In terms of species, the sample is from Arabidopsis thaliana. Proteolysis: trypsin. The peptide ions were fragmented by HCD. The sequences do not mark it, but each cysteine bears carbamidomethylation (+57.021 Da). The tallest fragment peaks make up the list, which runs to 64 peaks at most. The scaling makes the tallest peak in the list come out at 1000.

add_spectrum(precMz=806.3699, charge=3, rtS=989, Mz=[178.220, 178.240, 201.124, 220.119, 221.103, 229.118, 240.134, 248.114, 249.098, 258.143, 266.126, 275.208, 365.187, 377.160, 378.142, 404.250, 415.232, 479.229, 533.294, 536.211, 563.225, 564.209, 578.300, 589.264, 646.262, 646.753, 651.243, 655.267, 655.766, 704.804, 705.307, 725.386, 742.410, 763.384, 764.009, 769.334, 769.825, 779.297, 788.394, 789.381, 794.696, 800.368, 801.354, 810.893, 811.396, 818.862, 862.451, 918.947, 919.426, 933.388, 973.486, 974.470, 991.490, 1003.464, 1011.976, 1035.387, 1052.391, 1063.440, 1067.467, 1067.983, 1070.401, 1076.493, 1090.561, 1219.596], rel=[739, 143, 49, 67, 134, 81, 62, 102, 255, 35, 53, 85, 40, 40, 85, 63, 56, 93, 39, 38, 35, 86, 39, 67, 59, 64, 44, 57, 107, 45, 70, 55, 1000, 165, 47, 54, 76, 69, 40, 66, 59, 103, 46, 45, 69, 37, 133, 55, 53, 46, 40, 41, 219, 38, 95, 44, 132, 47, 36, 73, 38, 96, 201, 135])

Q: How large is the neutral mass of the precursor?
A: The value is 2416.088 Da, the product of (m/z − 1.00728) and 3.

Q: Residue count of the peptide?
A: A total of 21 residues.

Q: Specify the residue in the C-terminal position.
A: Lysine (K)

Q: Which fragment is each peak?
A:
mz,ion
275.208,y(2)
404.250,y(3)
533.294,y(4)
763.384,y(6)
862.451,y(7)
991.490,y(8)
1090.561,y(9)
1219.596,y(10)
810.893,y(14)++
918.947,y(16)++
1011.976,y(18)++
1076.493,y(19)++
266.126,b(2)
1070.401,b(10)
258.143,y(4)-H2O++
973.486,y(8)-H2O
974.470,y(8)-NH3
1003.464,y(18)-NH3++
1067.983,y(19)-NH3++
248.114,b(2)-H2O
249.098,b(2)-NH3
377.160,b(3)-H2O
378.142,b(3)-NH3
563.225,b(5)-H2O
564.209,b(5)-NH3
651.243,b(6)-NH3
779.297,b(7)-H2O
1052.391,b(10)-H2O
655.267,b(12)-H2O++
655.766,b(12)-NH3++
704.804,b(13)-H2O++
769.334,b(14)-H2O++
769.825,b(14)-NH3++
818.862,b(15)-H2O++
1063.440,b(19)-NH3++
800.368,p-H2O+++
201.124,internal VT
229.118,internal EV
705.307,b(13)-H2O++ isotope
811.396,y(14)++ isotope

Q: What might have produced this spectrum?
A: QHEGESETGDKEVEVTEEEKK, 0.99